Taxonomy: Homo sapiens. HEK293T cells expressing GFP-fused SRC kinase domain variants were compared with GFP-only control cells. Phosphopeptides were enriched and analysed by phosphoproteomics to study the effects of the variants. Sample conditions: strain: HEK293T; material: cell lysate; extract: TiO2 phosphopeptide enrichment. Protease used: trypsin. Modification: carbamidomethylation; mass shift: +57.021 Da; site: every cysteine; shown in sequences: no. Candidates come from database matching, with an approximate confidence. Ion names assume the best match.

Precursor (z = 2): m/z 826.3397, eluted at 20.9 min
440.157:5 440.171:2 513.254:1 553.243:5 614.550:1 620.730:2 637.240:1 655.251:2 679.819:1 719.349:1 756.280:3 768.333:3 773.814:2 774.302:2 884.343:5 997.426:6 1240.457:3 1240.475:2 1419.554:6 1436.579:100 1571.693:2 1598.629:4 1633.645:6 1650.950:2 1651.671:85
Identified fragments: 513.254 = y4 | 756.280 = y5 | 884.343 = y6 | 997.426 = y7 | 1240.457 = y8 | 620.730 = y8++ | 1436.579 = y10 | 655.251 = b5 | 768.333 = b6 | 1419.554 = y10-NH3 | 773.814 = y11-H2O++ | 774.302 = y11-NH3++ | 637.240 = b5-H2O | 1651.671 = precursor | 440.157 = internal-PVY[+79.9663] | 553.243 = internal-PVY[+79.9663]I
Hits:
1. SQPVY[+79.9663]IQY[+79.9663]SNHR (99%)
Modified residues: phosphorylation on Y5 and phosphorylation on Y8
Formula: C66H100N20O26P2
Error: +3.4 ppm
Share of listed intensity explained: 92%
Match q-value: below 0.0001
Protein match: Polypyrimidine tract-binding protein 3 (PTBP3, O95758)
Protein positions: 123-134
Organism: Homo sapiens
Observed mass: 1650.665 Da
Stretches of unproven order: S1-Q2, P3-V4, S9-R12